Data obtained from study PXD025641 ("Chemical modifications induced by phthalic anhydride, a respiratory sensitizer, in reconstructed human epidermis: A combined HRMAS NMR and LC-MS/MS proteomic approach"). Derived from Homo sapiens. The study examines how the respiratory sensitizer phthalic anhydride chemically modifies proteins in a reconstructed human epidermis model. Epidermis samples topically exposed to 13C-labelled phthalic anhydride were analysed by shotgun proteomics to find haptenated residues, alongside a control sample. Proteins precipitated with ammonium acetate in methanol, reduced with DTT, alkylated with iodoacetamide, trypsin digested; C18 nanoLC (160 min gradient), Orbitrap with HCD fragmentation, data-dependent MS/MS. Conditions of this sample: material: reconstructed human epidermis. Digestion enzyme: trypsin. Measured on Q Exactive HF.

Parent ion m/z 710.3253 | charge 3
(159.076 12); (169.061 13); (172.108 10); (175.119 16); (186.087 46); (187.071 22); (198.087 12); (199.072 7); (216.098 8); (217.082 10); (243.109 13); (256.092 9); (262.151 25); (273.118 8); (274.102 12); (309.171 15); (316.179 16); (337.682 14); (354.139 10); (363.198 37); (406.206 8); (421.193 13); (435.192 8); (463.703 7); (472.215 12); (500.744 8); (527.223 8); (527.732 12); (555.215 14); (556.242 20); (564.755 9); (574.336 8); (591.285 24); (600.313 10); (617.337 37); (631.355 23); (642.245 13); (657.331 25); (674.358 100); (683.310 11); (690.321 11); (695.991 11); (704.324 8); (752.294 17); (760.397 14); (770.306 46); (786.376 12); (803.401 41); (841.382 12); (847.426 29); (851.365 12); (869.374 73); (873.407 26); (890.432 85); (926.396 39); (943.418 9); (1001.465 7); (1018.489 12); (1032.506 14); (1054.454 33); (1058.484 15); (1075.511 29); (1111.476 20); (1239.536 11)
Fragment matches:
175.119  y1+ +R
262.151  y2+ +S
363.198  y3+ +T
617.337  y5+ +PR(+0.98)
309.171  y5++
674.358  y6+ +G
337.682  y6++
803.401  y7+ +E
890.432  y8+ +S
1018.489  y9+ +Q
1075.511  y10+ +G
187.071  b2+ +AD
274.102  b3+ +S
555.215  b6+ +SGH
642.245  b7+ +S
770.306  b8+ +Q
869.374  b9+ +V
435.192  b9++
926.396  b10+ +G
463.703  b10++
1054.454  b11+ +Q
527.732  b11++
1111.476  b12+ +G
556.242  b12++
1239.536  b13+ +Q
600.313  y5-NH3+
657.331  y6-NH3+
786.376  y7-NH3+
873.407  y8-NH3+
1001.465  y9-NH3+
500.744  y9-H2O++
1058.484  y10-NH3+
169.061  b2-H2O+
256.092  b3-H2O+
752.294  b8-H2O+
851.365  b9-H2O+
159.076  a2+
527.223  a6+
841.382  a9+
704.324  prec-H2O+++
186.087  int. GQ
198.087  int. SQ-H2O
199.072  int. SE-H2O
216.098  int. SQ
217.082  int. SE
243.109  int. GQG
273.118  int. GQS
Best match: ADSSGHSQVGQGQSEGPR(+0.98)TSR
Estimated probability: 90%
Theoretical neutral mass: 2127.9530 Da
Mass error: +0.5 ppm
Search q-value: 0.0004
Protein: Filaggrin (FLG, P20930)
Position in protein: 2541-2561
Organism: Homo sapiens
Precursor neutral mass: 2127.954 Da
Order not fixed by the main ion series: A1-D2, S4-H6, P17-R18